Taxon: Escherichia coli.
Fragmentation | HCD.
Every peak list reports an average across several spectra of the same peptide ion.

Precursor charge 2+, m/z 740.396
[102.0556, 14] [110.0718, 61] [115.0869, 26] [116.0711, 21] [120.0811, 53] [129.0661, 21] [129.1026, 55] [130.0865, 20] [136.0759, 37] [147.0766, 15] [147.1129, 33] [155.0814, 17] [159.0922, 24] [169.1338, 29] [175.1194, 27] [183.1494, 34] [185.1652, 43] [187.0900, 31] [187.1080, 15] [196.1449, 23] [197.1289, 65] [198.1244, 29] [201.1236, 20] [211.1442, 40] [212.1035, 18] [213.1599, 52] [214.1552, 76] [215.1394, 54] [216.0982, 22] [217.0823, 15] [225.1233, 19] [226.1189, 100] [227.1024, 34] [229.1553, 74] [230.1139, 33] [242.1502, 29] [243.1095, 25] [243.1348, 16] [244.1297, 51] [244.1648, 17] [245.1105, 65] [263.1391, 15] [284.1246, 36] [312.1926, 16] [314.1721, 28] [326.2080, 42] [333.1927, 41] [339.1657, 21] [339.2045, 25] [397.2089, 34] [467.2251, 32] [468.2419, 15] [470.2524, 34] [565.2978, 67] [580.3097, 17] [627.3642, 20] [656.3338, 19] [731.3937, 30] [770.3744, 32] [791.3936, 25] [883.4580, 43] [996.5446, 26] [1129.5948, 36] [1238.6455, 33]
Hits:
  QINQLLNWHWK [0.99]
Modifications: none
Bonds covered: 8 of 10
Taxon: Escherichia coli
Marked peaks:
[102.0556, 14][n/a] [110.0718, 61][imm(H)] [115.0869, 26][n/a] [116.0711, 21][n/a] [120.0811, 53][n/a] [129.0661, 21][n/a] [129.1026, 55][y1-H2O+] [130.0865, 20][y1-NH3+] [136.0759, 37][n/a] [147.0766, 15][n/a] [147.1129, 33][y1+] [155.0814, 17][n/a] [159.0922, 24][imm(W)] [169.1338, 29][n/a] [175.1194, 27][n/a] [183.1494, 34][n/a] [185.1652, 43][n/a] [187.0900, 31][n/a] [187.1080, 15][n/a] [196.1449, 23][n/a] [197.1289, 65][n/a] [198.1244, 29][n/a] [201.1236, 20][n/a] [211.1442, 40][n/a] [212.1035, 18][n/a] [213.1599, 52][n/a] [214.1552, 76][a2+] [215.1394, 54][n/a] [216.0982, 22][n/a] [217.0823, 15][n/a] [225.1233, 19][b2-NH3+] [226.1189, 100][n/a] [227.1024, 34][n/a] [229.1553, 74][n/a] [230.1139, 33][n/a] [242.1502, 29][b2+] [243.1095, 25][n/a] [243.1348, 16][n/a] [244.1297, 51][n/a] [244.1648, 17][n/a] [245.1105, 65][n/a] [263.1391, 15][n/a] [284.1246, 36][n/a] [312.1926, 16][n/a] [314.1721, 28][n/a] [326.2080, 42][n/a] [333.1927, 41][y2+] [339.1657, 21][b3-NH3+] [339.2045, 25][n/a] [397.2089, 34][n/a] [467.2251, 32][b4-NH3+] [468.2419, 15][n/a] [470.2524, 34][y3+] [565.2978, 67][b9-H2O++] [580.3097, 17][b5-NH3+] [627.3642, 20][n/a] [656.3338, 19][y4+] [731.3937, 30][p-H2O++] [770.3744, 32][y5+] [791.3936, 25][n/a] [883.4580, 43][y6+] [996.5446, 26][y7+] [1129.5948, 36][b9-H2O+] [1238.6455, 33][y9+]